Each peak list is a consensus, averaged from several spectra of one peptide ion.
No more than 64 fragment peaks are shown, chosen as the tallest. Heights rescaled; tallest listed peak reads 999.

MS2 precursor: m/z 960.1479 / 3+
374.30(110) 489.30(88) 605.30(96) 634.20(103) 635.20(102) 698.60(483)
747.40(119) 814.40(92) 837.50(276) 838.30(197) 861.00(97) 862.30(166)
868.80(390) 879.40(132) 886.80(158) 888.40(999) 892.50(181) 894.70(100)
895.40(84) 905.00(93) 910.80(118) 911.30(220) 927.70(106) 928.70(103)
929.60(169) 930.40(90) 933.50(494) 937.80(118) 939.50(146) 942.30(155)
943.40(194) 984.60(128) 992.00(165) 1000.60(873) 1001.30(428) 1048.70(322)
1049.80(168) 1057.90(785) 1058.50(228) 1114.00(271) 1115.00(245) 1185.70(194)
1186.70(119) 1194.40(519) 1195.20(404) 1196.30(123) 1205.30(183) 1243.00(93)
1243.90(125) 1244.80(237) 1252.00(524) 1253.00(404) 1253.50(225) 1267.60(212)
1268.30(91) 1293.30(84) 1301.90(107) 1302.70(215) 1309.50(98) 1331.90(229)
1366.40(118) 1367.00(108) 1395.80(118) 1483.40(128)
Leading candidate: FGATDC(+57.02)INPNDYDKPIKDVLLDINK
ID confidence: very high, 99%
Modified residues: carbamidomethylation on C6
Share of listed intensity explained: 46%
Protein match: S-(hydroxymethyl)glutathione dehydrogenase (frmA, P25437)
Protein's organism: Escherichia coli
Order not fixed by the main ion series: G2-A3, P9-N10, Y12-D13, P15-K17, V19-L21
Peak labels:
ion	m/z
y3	374.30
y4	489.30
y12 2+	698.60
y7	814.40
y14 2+	837.50
b8-NH3	862.30
y22 3+	868.80
b8	879.40
y15 2+	895.40
y8	929.60
y8 M+1	930.40
y17 2+	1000.60
y18-H2O 2+	1048.70
y18 2+	1057.90
y19 2+	1114.00
y20 2+	1194.40
b11	1205.30
y21 2+	1252.00
b22 2+	1253.50
y11	1267.60
b23 2+	1309.50
y24 2+	1366.40
b24 2+	1367.00
y12	1395.80
b13	1483.40

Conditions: Species: Escherichia coli. Fragmentation mode: CID. Fragment m/z values are accurate only to about 0.5.